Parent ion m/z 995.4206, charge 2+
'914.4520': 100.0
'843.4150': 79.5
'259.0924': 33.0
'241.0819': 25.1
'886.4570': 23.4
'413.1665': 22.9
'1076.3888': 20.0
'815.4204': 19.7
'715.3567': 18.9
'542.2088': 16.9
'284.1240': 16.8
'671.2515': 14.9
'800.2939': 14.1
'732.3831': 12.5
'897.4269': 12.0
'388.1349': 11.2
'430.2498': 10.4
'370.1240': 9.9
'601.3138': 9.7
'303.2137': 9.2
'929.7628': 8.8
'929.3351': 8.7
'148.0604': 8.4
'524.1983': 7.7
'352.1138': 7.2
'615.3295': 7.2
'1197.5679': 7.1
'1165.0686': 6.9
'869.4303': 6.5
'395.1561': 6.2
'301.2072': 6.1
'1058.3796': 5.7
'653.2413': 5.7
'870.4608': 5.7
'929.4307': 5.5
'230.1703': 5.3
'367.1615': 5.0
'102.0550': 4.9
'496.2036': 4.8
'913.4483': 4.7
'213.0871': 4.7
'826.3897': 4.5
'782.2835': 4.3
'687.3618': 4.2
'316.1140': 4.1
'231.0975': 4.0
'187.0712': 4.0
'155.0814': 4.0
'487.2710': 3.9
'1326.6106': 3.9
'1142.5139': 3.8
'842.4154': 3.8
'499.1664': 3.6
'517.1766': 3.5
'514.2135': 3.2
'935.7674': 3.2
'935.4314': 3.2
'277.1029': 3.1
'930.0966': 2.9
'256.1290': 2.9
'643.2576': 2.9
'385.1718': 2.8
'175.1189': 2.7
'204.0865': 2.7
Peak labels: 148.0604 -> y1 +E, 277.1029 -> y2 +E, 1076.3888 -> y9, 301.2072 -> b1 +(+229.16)-A, 430.2498 -> b2 +E, 487.2710 -> b3 +G, 601.3138 -> b4 +N, 715.3567 -> b5 +N, 843.4150 -> b6 +Q, 914.4520 -> b7 +A, 1197.5679 -> b10 +PGE, 1326.6106 -> b11 +E, 259.0924 -> y2-H2O, 388.1349 -> y3-H2O, 517.1766 -> y4-H2O, 1058.3796 -> y9-H2O, 826.3897 -> b6-NH3, 897.4269 -> b7-NH3, 687.3618 -> a5, 815.4204 -> a6, 886.4570 -> a7, 155.0814 -> internal PG, 187.0712 -> internal EG, 284.1240 -> internal PGE, 316.1140 -> internal GEE, 413.1665 -> internal PGEE, 542.2088 -> internal PGEEE, 671.2515 -> internal PGEEEE, 102.0550 -> immonium E, 230.1703 -> cleaved tag
Interpretation: (+229.16)-AEGNNQAPGEEEEEEE
Certainty: firm, 99%
Other contenders: n/a
Elemental formula: C76[13C]4H121N20[15N]O38; Monoisotopic mass: 1988.8286 Da; Mass error: -1.0 ppm; Intensity explained: 69%; Bond coverage: 11 of 15; Observed mass: 1988.827 Da; Termini: one end was not made by the enzyme

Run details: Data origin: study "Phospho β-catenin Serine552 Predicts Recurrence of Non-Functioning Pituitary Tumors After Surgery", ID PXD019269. Biological source: Homo sapiens. Sample details: material: pituitary tumour tissue; clinical group: non-functioning pituitary tumour; extract: TiO2 phosphopeptide enrichment; tmt channels: non-invasive/non-recurrent (126), invasive (127, 129), recurrent (130); fraction: bRPLC fraction 7. The digestion used trypsin. Fragmentation by HCD; spectra measured on LTQ Orbitrap.